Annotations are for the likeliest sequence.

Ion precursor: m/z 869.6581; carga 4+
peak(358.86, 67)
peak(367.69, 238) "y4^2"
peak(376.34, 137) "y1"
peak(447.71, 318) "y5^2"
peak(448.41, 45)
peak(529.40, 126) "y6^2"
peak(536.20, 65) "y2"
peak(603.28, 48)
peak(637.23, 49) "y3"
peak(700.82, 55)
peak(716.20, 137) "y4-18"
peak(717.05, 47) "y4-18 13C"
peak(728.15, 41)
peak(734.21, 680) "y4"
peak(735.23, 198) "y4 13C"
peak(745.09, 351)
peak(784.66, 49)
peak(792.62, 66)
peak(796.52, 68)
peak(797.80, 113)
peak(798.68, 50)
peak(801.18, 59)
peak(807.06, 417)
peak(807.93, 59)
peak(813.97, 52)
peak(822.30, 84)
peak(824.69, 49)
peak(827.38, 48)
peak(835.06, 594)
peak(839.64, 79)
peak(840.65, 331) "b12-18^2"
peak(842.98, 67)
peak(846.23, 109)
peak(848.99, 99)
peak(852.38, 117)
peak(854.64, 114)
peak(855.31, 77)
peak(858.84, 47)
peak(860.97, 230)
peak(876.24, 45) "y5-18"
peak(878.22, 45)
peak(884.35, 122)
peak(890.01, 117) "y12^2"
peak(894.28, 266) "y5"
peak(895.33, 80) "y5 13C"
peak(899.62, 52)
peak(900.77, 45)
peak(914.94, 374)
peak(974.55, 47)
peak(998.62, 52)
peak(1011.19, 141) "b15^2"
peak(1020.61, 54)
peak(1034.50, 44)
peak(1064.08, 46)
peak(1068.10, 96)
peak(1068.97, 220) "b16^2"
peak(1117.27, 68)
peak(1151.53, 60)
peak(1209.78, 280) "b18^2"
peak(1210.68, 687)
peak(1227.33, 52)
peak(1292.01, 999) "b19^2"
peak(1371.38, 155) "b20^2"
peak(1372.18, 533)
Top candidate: (tmt)-EC(cam)IELFTTMETLGEHDPWYC(cam)PTC(cam)K(tmt) 0.99
Elemental formula: C147[13C]8H233N33[15N]2O47S4; Monoisotopic mass: 3474.6010 Da; Precursor error: +0.7 ppm; Share of listed intensity explained: 45%; Bond coverage: 9 of 23; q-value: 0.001; Protein match: Ubiquitin carboxyl-terminal hydrolase 4 (Usp4, P35123); Residues the ladder does not order: E1-L12, G13-H15, P17-W18

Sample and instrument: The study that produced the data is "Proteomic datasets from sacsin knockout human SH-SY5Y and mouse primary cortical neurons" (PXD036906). The analysed material came from Mus musculus. Digest: trypsin. The spectra were recorded with CID fragmentation. Fragments were measured at unit resolution, so match them within 0.5 m/z.